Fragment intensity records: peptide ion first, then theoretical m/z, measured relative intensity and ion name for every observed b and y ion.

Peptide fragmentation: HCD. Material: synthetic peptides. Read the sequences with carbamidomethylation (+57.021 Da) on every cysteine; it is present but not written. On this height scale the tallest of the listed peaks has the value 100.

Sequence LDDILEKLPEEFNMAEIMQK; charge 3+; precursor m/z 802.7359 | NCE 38
138.089 : 1 "y2++"
147.113 : 20 "y1+"
229.118 : 39 "b2+"
275.171 : 15 "y2+"
344.145 : 100 "b3+"
406.212 : 27 "y3+"
457.229 : 21 "b4+"
519.296 : 17 "y4+"
519.297 : 17 "b9++"
570.313 : 6 "b5+"
648.339 : 17 "y5+"
648.340 : 17 "b11++"
699.356 : 6 "b6+"
719.376 : 23 "y6+"
733.836 : 3 "y12++"
827.451 : 9 "b7+"
844.416 : 2 "b14++"
850.416 : 9 "y7+"
940.535 : 12 "b8+"
964.459 : 9 "y8+"
1111.527 : 4 "y9+"
1166.630 : 3 "b10+"
1240.570 : 3 "y10+"
1295.673 : 2 "b11+"
1466.665 : 11 "y12+"

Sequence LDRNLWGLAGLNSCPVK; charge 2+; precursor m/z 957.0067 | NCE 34
147.113 : 81 "y1+"
246.181 : 32 "y2+"
343.234 : 100 "y3+"
798.426 : 44 "b6+"
842.951 : 26 "y15++"
874.445 : 23 "y8+"
968.531 : 43 "b8+"
1039.568 : 52 "b9+"
1096.590 : 47 "b10+"
1115.588 : 18 "y11+"
1209.674 : 28 "b11+"
1301.667 : 21 "y12+"
1323.717 : 28 "b12+"
1410.749 : 31 "b13+"
1570.779 : 40 "b14+"

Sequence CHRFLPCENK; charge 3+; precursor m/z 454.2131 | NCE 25
147.113 : 11 "y1+"
227.603 : 3 "b3++"
261.156 : 9 "y2+"
298.097 : 2 "b2+"
301.137 : 17 "b4++"
324.145 : 23 "y5++"
357.679 : 29 "b5++"
406.205 : 4 "b6++"
454.221 : 100 "y7++"
486.221 : 3 "b7++"
532.271 : 10 "y8++"
550.229 : 6 "y4+"
550.742 : 7 "b8++"
600.801 : 7 "y9++"
601.266 : 6 "b4+"
607.763 : 3 "b9++"
647.282 : 50 "y5+"
714.350 : 20 "b5+"
760.366 : 2 "y6+"

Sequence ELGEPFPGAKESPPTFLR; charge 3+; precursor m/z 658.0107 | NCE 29
175.119 : 3 "y1+"
218.139 : 2 "y3++"
243.134 : 9 "b2+"
288.203 : 1 "y2+"
300.155 : 4 "b3+"
317.190 : 1 "y5++"
365.716 : 8 "y6++"
409.232 : 1 "y7++"
429.198 : 3 "b4+"
435.271 : 1 "y3+"
526.251 : 1 "b5+"
536.319 : 1 "y4+"
537.801 : 2 "y9++"
573.319 : 1 "y10++"
601.830 : 3 "y11++"
633.372 : 8 "y5+"
650.356 : 100 "y12++"
723.891 : 9 "y13++"
730.425 : 15 "y6+"
769.380 : 1 "b15++"
772.417 : 74 "y14++"
817.457 : 8 "y7+"
836.938 : 2 "y15++"
865.449 : 34 "y16++"
921.991 : 1 "y17++"
946.499 : 7 "y8+"
1074.594 : 3 "y9+"
1145.631 : 1 "y10+"
1155.568 : 1 "b11+"
1202.653 : 1 "y11+"
1299.706 : 6 "y12+"

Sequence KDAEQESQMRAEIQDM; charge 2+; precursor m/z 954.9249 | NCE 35
150.058 : 76 "y1+"
244.129 : 100 "b2+"
265.085 : 29 "y2+"
315.166 : 53 "b3+"
393.144 : 15 "y3+"
444.209 : 22 "b4+"
572.267 : 19 "b5+"
702.315 : 27 "b12++"
788.342 : 12 "b7+"
833.364 : 13 "y14++"
862.409 : 22 "y7+"

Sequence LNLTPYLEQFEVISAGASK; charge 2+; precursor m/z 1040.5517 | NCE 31
147.113 : 4 "y1+"
228.134 : 100 "b2+"
234.145 : 10 "y2+"
305.182 : 4 "y3+"
341.218 : 42 "b3+"
362.203 : 16 "y4+"
433.241 : 11 "y5+"
442.266 : 33 "b4+"
520.273 : 38 "y6+"
633.357 : 20 "y7+"
702.382 : 2 "b6+"
732.425 : 12 "y8+"
815.466 : 1 "b7+"
819.922 : 32 "y15++"
861.468 : 20 "y9+"
1008.536 : 23 "y10+"
1136.595 : 17 "y11+"
1265.637 : 23 "y12+"
1378.721 : 13 "y13+"
1541.785 : 4 "y14+"
1638.837 : 30 "y15+"
1739.885 : 1 "y16+"

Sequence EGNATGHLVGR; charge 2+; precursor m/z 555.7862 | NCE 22
175.119 : 11 "y1+"
232.140 : 72 "y2+"
301.114 : 39 "b3+"
331.209 : 45 "y3+"
370.214 : 11 "y7++"
372.151 : 32 "b4+"
405.733 : 20 "y8++"
440.220 : 18 "b9++"
444.293 : 31 "y4+"
462.754 : 50 "y9++"
473.199 : 19 "b5+"
491.265 : 75 "y10++"
581.352 : 26 "y5+"
638.373 : 100 "y6+"
667.279 : 25 "b7+"
739.421 : 99 "y7+"
780.363 : 30 "b8+"
810.458 : 23 "y8+"
879.432 : 60 "b9+"
936.453 : 9 "b10+"

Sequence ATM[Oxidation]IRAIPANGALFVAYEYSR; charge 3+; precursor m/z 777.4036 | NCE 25
175.119 : 10 "y1+"
262.151 : 10 "y2+"
425.214 : 17 "y3+"
517.751 : 10 "y8++"
554.257 : 15 "y4+"
556.798 : 57 "b11++"
592.316 : 97 "b12++"
648.858 : 59 "b13++"
717.320 : 68 "y5+"
722.392 : 37 "b14++"
773.434 : 57 "b7+"
779.388 : 10 "y14++"
788.357 : 100 "y6+"
807.445 : 14 "b16++"
887.426 : 68 "y7+"
1034.494 : 73 "y8+"
1147.578 : 19 "y9+"
1183.625 : 28 "b12+"

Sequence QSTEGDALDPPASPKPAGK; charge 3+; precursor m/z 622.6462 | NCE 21
147.113 : 1 "y1+"
216.098 : 6 "b2+"
317.146 : 1 "b3+"
342.706 : 1 "y7++"
372.224 : 1 "y4+"
426.751 : 2 "y9++"
446.188 : 2 "b4+"
475.277 : 100 "y10++"
532.790 : 16 "y11++"
589.332 : 13 "y12++"
597.372 : 2 "y6+"
618.237 : 1 "b6+"
624.851 : 15 "y13++"
682.364 : 6 "y14++"
689.274 : 2 "b7+"
710.875 : 27 "y15++"
775.396 : 6 "y16++"
802.358 : 2 "b8+"
825.920 : 11 "y17++"
852.494 : 4 "y9+"
860.413 : 1 "b18++"
869.436 : 6 "y18++"
917.385 : 13 "b9+"
949.547 : 6 "y10+"

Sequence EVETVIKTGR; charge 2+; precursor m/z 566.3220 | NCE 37
175.119 : 24 "y1+"
229.118 : 28 "b2+"
232.140 : 7 "y2+"
287.687 : 6 "y5++"
333.188 : 29 "y3+"
337.221 : 7 "y6++"
358.161 : 7 "b3+"
387.745 : 10 "y7++"
452.267 : 6 "y8++"
459.209 : 4 "b4+"
461.283 : 58 "y4+"
501.801 : 4 "y9++"
574.367 : 100 "y5+"
673.436 : 43 "y6+"
774.483 : 62 "y7+"
903.526 : 71 "y8+"
1002.594 : 2 "y9+"

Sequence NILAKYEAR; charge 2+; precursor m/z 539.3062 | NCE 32
175.119 : 9 "y1+"
228.134 : 75 "b2+"
246.156 : 32 "y2+"
333.682 : 11 "y5++"
341.218 : 26 "b3+"
369.201 : 10 "y6++"
375.199 : 6 "y3+"
412.255 : 5 "b4+"
416.732 : 1 "b7++"
425.743 : 47 "y7++"
452.250 : 1 "b8++"
482.285 : 11 "y8++"
538.262 : 39 "y4+"
540.350 : 1 "b5+"
666.357 : 40 "y5+"
737.394 : 88 "y6+"
832.456 : 4 "b7+"
850.478 : 100 "y7+"
903.493 : 1 "b8+"
963.562 : 1 "y8+"